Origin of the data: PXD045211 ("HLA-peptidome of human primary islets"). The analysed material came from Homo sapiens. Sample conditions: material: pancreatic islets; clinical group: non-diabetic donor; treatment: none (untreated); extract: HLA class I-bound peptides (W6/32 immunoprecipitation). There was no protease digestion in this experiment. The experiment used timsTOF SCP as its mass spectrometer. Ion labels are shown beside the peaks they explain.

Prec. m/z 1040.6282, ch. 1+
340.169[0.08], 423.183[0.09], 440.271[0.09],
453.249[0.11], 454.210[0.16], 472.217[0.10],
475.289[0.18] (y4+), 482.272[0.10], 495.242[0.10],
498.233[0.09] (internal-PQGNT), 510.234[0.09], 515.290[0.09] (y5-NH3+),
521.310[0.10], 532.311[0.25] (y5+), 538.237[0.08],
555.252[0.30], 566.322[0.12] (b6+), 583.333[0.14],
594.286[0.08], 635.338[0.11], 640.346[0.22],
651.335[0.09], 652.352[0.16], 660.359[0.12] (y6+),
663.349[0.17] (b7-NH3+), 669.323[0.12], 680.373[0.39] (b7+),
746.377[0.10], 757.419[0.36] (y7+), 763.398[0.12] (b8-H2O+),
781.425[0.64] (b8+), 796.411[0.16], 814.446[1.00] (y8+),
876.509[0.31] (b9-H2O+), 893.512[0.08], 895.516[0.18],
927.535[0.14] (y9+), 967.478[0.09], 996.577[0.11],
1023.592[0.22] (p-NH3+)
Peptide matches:
1. ILGPQGNTIK, 99%
Chemical formula: C46H81N13O14; Theoretical neutral mass: 1039.6026 Da; Cleavages seen: 8 of 9; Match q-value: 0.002; From protein: KH domain-containing, RNA-binding, signal transduction-associated protein 1 (KHDRBS1, Q07666); Location: 176-185